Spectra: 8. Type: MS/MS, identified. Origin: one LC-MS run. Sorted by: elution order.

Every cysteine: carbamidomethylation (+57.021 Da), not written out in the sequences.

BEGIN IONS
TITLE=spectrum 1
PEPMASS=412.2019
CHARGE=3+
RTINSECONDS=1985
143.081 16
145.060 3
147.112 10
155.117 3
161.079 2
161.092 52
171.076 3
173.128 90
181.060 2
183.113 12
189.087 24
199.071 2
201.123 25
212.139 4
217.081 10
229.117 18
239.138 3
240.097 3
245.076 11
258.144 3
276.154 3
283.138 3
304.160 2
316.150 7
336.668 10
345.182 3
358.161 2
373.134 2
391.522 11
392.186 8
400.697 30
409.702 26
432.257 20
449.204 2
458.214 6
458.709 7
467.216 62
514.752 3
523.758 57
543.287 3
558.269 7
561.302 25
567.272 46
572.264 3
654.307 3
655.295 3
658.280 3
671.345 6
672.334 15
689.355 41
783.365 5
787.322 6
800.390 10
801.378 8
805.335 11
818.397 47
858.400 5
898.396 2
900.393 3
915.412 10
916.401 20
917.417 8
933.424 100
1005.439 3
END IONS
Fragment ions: 147.112 y(1) +K | 276.154 y(2) +E | 432.257 y(3) +R | 561.302 y(4) +E | 689.355 y(5) +Q | 345.182 y(5) 2+ | 818.397 y(6) +E | 409.702 y(6) 2+ | 933.424 y(7) +D | 467.216 y(7) 2+ | 523.758 y(8) 2+ +L | 567.272 y(9) 2+ +S | 189.087 b(2) +TS | 258.144 y(2)-H2O | 543.287 y(4)-H2O | 671.345 y(5)-H2O | 672.334 y(5)-NH3 | 336.668 y(5)-NH3 2+ | 800.390 y(6)-H2O | 801.378 y(6)-NH3 | 400.697 y(6)-H2O 2+ | 915.412 y(7)-H2O | 916.401 y(7)-NH3 | 458.214 y(7)-H2O 2+ | 514.752 y(8)-H2O 2+ | 558.269 y(9)-H2O 2+ | 171.076 b(2)-H2O | 161.092 a(2) | 173.128 internal SL-CO | 183.113 internal SL-H2O | 201.123 internal SL | 217.081 internal DE-CO | 229.117 internal LD | 245.076 internal DE | 316.150 internal SLD | 358.161 internal LDE | 373.134 internal DEQ
Peptide call: TSLDEQEREK, 99%

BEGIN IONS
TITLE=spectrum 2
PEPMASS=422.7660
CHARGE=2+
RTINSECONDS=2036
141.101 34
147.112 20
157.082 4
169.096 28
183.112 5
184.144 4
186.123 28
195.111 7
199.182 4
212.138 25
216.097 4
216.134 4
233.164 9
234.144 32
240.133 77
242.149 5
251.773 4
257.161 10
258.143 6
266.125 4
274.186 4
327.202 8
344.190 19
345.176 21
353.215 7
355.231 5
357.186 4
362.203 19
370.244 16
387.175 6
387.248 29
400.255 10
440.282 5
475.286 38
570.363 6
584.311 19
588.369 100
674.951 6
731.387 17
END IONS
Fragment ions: 147.112 y(1) +K | 234.144 y(2) +S | 362.203 y(3) +Q | 475.286 y(4) +L | 588.369 y(5) +I | 257.161 b(2) +KQ | 370.244 b(3) +I | 216.134 y(2)-H2O | 344.190 y(3)-H2O | 345.176 y(3)-NH3 | 570.363 y(5)-H2O | 240.133 b(2)-NH3 | 353.215 b(3)-NH3 | 233.164 b(4)-H2O 2+ | 216.097 internal QS | 242.149 internal QI | 355.231 internal QIL
Peptide call: KQILQSK, 99%

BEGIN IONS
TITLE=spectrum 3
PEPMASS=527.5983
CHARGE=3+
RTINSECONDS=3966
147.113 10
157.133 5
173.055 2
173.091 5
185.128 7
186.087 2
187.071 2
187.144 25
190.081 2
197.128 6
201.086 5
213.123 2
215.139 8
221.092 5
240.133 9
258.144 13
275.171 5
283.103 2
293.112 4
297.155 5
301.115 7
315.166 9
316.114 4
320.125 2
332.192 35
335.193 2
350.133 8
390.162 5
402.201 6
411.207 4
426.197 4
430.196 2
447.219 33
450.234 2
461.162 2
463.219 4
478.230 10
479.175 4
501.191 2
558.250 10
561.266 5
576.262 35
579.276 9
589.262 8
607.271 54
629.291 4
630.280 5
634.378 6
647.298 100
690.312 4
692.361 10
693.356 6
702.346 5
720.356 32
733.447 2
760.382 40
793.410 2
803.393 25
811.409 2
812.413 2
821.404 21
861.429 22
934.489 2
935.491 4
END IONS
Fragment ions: 147.113 y(1) +K | 275.171 y(2) +Q | 332.192 y(3) +G | 447.219 y(4) +D | 576.262 y(5) +E | 647.298 y(6) +A | 760.382 y(7) +L | 861.429 y(8) +T | 258.144 b(2) +KE | 315.166 b(3) +G | 478.230 b(4) +Y | 607.271 b(5) +E | 720.356 b(6) +I | 821.404 b(7) +T | 411.207 b(7) 2+ | 934.489 b(8) +L | 430.196 y(4)-NH3 | 558.250 y(5)-H2O | 629.291 y(6)-H2O | 240.133 b(2)-H2O | 297.155 b(3)-H2O | 589.262 b(5)-H2O | 702.346 b(6)-H2O | 803.393 b(7)-H2O | 402.201 b(7)-H2O 2+ | 450.234 a(4) | 579.276 a(5) | 692.361 a(6) | 793.410 a(7) | 157.133 internal LA-CO | 173.055 internal DG | 173.091 internal AE-CO | 185.128 internal LA | 186.087 internal GQ | 187.071 internal EG | 187.144 internal IT-CO | 197.128 internal IT-H2O | 201.086 internal AE | 215.139 internal IT | 221.092 internal GY | 293.112 internal YE | 301.115 internal DGQ | 316.114 internal AED | 350.133 internal EGY | 463.219 internal GYEI | 479.175 internal EGYE
Peptide call: KEGYEITLAEDGQK, 99%

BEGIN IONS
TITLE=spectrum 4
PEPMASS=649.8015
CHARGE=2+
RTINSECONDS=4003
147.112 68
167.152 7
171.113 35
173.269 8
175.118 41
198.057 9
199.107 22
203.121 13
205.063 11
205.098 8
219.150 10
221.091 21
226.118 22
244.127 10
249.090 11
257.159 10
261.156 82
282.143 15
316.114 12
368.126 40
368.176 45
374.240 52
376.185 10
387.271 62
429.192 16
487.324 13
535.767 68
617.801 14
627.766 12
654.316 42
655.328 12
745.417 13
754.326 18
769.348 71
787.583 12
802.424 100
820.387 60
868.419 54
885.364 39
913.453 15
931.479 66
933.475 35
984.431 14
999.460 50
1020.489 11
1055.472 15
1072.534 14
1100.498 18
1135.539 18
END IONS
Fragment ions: 147.112 y(1) +K | 261.156 y(2) +N | 374.240 y(3) +L | 487.324 y(4) +I | 745.417 y(6) +EE | 802.424 y(7) +G | 931.479 y(8) +E | 1135.539 y(10) +GM(+15.99) | 221.091 b(2) +YG | 368.126 b(3) +M(+15.99) | 244.127 y(2)-NH3 | 913.453 y(8)-H2O | 617.801 prec-CH4SO 2+ | 316.114 internal EGE
Peptide call: YGM(+15.99)EGEEILNK, 99%

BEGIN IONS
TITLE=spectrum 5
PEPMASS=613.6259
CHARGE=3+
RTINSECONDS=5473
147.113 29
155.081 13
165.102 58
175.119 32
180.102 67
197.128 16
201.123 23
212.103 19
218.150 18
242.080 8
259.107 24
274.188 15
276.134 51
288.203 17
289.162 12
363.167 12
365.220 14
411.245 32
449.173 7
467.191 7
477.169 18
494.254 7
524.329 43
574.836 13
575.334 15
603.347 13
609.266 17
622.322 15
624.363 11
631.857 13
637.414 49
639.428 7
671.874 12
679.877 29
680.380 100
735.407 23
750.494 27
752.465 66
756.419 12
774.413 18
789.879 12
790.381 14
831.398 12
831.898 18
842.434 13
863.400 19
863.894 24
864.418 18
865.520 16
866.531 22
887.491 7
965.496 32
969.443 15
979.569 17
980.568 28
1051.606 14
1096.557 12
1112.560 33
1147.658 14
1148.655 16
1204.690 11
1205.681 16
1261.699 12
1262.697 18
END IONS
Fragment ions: 147.113 y(1) +K | 218.150 y(2) +A | 365.220 y(3) +F | 494.254 y(4) +E | 622.322 y(5) +Q | 735.407 y(6) +I | 965.496 y(8) +TE | 1112.560 y(9) +F | 789.879 y(13) 2+ | 863.400 y(14) 2+ +M(+15.99) | 201.123 y(2)-NH3 | 831.398 y(14)-CH4SO 2+ | 197.128 b(2)-CH4SO | 790.381 y(13) 2+ isotope | 831.898 y(14)-CH4SO 2+ isotope | 863.894 y(14) 2+ isotope
Peptide call: IM(+15.99)EEAHFTEIQEFAK, 99%
Probable second peptide in the scan: FQSNPGGPANDIILHVR/3 at m/z 612.32, with 175.119 y(1) | 274.188 y(2) | 276.134 b(2) | 363.167 b(3) | 411.245 y(3) | 524.329 y(4) | 637.414 y(5) | 979.569 y(8) | 1147.658 y(10) | 1204.690 y(11) | 1261.699 y(12)

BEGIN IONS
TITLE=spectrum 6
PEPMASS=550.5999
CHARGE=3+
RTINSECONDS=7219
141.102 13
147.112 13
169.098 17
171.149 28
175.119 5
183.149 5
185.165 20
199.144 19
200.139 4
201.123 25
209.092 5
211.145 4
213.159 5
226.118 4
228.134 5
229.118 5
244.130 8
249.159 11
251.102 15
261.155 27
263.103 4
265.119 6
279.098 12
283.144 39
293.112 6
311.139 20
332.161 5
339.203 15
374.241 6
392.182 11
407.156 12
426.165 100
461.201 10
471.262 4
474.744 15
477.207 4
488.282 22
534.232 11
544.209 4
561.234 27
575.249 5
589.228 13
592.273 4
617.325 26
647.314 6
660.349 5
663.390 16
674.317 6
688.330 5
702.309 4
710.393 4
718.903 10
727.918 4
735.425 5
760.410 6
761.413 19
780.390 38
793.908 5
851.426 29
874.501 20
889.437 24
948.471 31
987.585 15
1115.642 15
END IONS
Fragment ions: 147.112 y(1) +K | 261.155 y(2) +N | 374.241 y(3) +L | 488.282 y(4) +N | 617.325 y(5) +E | 780.390 y(6) +Y | 851.426 y(7) +A | 948.471 y(8) +P | 474.744 y(8) 2+ | 311.139 b(2) +YF | 426.165 b(3) +D | 589.228 b(4) +Y | 702.309 b(5) +I | 244.130 y(2)-NH3 | 283.144 a(2) | 561.234 a(4) | 674.317 a(5) | 141.102 internal PA-CO | 169.098 internal PA | 183.149 internal IP-CO | 200.139 internal NL-CO | 211.145 internal IP | 228.134 internal NL | 251.102 internal DY-CO | 263.103 internal FD | 265.119 internal YE-CO | 279.098 internal DY | 293.112 internal YE | 332.161 internal PAY | 392.182 internal DYI | 407.156 internal YEN | 461.201 internal PAYE | 575.249 internal PAYEN | 688.330 internal PAYENL
Peptide call: YFDYIPAYENLNK, 99%

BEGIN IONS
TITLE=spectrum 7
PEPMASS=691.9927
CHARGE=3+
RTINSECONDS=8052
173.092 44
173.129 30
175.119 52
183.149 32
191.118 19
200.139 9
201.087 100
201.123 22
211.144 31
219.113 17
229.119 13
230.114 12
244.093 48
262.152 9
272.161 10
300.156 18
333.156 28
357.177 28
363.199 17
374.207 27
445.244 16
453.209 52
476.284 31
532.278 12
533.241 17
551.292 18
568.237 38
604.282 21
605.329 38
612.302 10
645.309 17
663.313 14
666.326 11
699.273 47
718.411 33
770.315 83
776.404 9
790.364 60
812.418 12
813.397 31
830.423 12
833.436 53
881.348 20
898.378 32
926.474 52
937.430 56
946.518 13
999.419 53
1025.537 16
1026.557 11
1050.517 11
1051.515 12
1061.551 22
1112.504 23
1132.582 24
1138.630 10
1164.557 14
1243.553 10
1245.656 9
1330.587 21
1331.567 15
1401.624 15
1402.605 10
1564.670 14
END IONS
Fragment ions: 175.119 y(1) +R | 453.209 y(3) +YD | 568.237 y(4) +D | 699.273 y(5) +M | 770.315 y(6) +A | 898.378 y(7) +Q | 999.419 y(8) +T | 1112.504 y(9) +L | 1243.553 y(10) +M | 1330.587 y(11) +S | 1401.624 y(12) +A | 1564.670 y(13) +Y | 201.087 b(2) +AE | 300.156 b(3) +V | 881.348 y(7)-NH3 | 173.092 a(2) | 272.161 a(3) | 183.149 internal PL-CO | 201.123 internal EV-CO | 211.144 internal PL | 229.119 internal EV | 230.114 internal TQ | 374.207 internal PLY | 445.244 internal PLYA | 532.278 internal PLYAS | 663.313 internal PLYASM
Peptide call: AEVPLYASMLTQAMDYDR, 99%

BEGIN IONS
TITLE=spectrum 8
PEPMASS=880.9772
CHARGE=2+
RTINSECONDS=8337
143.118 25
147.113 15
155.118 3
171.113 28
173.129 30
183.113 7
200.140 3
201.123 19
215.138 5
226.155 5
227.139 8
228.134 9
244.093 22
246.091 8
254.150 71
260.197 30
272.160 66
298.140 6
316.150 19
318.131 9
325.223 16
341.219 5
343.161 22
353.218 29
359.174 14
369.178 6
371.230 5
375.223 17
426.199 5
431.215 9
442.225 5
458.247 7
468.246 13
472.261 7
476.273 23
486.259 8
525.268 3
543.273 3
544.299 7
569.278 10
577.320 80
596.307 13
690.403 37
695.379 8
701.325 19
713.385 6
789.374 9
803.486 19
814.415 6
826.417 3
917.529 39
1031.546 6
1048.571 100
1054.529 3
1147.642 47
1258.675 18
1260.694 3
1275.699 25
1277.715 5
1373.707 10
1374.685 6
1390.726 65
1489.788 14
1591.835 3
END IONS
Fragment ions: 147.113 y(1) +K | 260.197 y(2) +I | 375.223 y(3) +D | 476.273 y(4) +T | 577.320 y(5) +T | 690.403 y(6) +I | 803.486 y(7) +L | 917.529 y(8) +N | 1048.571 y(9) +M | 1147.642 y(10) +V | 1275.699 y(11) +Q | 1390.726 y(12) +D | 1489.788 y(13) +V | 171.113 b(2) +GL | 272.160 b(3) +T | 371.230 b(4) +V | 486.259 b(5) +D | 713.385 b(7) +QV | 1031.546 y(9)-NH3 | 1258.675 y(11)-NH3 | 1373.707 y(12)-NH3 | 254.150 b(3)-H2O | 353.218 b(4)-H2O | 468.246 b(5)-H2O | 596.307 b(6)-H2O | 695.379 b(7)-H2O | 826.417 b(8)-H2O | 1054.529 b(10)-NH3 | 143.118 a(2) | 173.129 internal TV-CO | 183.113 internal TV-H2O | 200.140 internal QV-CO | 201.123 internal TV | 215.138 internal LT | 228.134 internal QV | 244.093 internal DQ | 246.091 internal MN | 298.140 internal TVD-H2O | 316.150 internal TVD | 318.131 internal TTD | 341.219 internal NLI | 343.161 internal VDQ | 359.174 internal QVM | 431.215 internal ITTD | 458.247 internal VMNL | 472.261 internal MNLI
Peptide call: GLTVDQVMNLITTDIK, 99%

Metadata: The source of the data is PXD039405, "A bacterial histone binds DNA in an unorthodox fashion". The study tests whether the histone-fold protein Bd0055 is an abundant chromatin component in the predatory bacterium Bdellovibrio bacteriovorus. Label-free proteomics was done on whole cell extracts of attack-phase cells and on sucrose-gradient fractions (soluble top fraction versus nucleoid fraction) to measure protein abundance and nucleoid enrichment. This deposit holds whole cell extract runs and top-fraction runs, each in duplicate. Sample conditions: organism: Bdellovibrio bacteriovorus; material: cells; extract: whole cell extract; method: Q Exactive, HCD, 120 min gradient. The protease used was trypsin. Peptide fragmentation: HCD.